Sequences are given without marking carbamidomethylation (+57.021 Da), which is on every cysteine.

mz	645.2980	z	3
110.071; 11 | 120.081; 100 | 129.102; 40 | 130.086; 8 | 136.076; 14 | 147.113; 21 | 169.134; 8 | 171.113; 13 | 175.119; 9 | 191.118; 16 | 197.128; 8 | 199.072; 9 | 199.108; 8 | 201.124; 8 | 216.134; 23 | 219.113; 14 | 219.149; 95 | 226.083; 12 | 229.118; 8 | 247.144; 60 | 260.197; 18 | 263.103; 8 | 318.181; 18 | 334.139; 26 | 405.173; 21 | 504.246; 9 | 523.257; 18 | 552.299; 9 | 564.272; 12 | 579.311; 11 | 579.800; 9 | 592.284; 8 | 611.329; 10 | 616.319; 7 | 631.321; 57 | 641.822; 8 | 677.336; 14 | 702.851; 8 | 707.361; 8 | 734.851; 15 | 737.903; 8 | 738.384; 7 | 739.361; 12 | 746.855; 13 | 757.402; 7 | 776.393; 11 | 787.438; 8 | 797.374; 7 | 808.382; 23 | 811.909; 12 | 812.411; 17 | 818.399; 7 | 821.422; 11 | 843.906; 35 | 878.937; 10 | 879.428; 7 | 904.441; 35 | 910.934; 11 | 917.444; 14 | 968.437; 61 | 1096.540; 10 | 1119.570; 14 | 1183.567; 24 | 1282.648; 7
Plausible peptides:
1) ENPTTFM[+31.9898]GHYLHEVAR 40%
2) other 60%
Precursor neutral mass: 1932.872 Da
Assigned peaks:
ion	m/z
H immonium	110.071
F immonium	120.081
Y immonium	136.076
y1	175.119
b2-H2O	226.083
y14+++	564.272
y5	611.329
y12++	746.855
y13++	797.374

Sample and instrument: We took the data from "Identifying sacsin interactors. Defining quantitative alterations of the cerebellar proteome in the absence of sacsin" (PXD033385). The study's record names Homo sapiens and Mus musculus. Recorded for this sample: strain: C57BL/6; material: cerebellum; genotype: Sacs knockout; extract: whole tissue lysate (8 M urea); method: Orbitrap Exploris 480. Proteins were digested with trypsin. Precursors were fragmented using HCD.